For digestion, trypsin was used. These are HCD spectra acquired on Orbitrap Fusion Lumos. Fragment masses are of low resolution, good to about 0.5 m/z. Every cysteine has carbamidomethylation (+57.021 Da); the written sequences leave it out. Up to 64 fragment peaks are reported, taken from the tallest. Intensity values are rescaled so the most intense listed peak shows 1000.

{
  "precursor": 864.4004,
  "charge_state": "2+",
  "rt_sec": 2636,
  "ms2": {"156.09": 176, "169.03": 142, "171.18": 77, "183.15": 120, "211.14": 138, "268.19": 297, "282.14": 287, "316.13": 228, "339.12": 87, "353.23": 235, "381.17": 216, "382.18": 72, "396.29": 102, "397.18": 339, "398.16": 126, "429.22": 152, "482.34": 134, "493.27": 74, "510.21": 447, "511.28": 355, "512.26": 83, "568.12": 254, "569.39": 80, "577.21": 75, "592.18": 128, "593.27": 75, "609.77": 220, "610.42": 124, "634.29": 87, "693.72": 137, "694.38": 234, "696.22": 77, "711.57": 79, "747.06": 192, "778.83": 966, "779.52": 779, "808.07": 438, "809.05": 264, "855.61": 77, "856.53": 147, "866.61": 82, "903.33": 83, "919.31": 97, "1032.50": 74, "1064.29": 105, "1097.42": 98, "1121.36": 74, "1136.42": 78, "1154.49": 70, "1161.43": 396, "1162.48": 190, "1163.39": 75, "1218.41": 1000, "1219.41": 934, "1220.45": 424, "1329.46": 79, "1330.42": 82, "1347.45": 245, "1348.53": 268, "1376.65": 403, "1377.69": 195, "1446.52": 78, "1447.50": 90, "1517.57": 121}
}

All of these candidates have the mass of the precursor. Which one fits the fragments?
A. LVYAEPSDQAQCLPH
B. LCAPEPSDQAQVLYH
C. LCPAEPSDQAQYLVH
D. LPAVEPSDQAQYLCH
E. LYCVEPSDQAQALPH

Option: D; peptide: LPAVEPSDQAQYLCH. Matching the b and y ions to the spectrum gives 3 for A, 2 for B, 2 for C, 19 for D and 3 for E.

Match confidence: highly likely, 90%
Annotation: 156.09 y(1), 183.15 a(2), 211.14 b(2), 282.14 b(3), 316.13 y(2), 353.23 a(4), 381.17 b(4), 382.18 b(4) isotope, 429.22 y(3), 493.27 b(5)-17, 510.21 b(5), 592.18 y(4), 609.77 y(10)(2+), 694.38 b(7), 808.07 y(14)(2+), 919.31 y(7), 1121.36 y(9), 1136.42 b(11), 1218.41 y(10), 1219.41 y(10) isotope, 1329.46 y(11)-18, 1330.42 y(11)-17, 1347.45 y(11), 1446.52 y(12), 1517.57 y(13)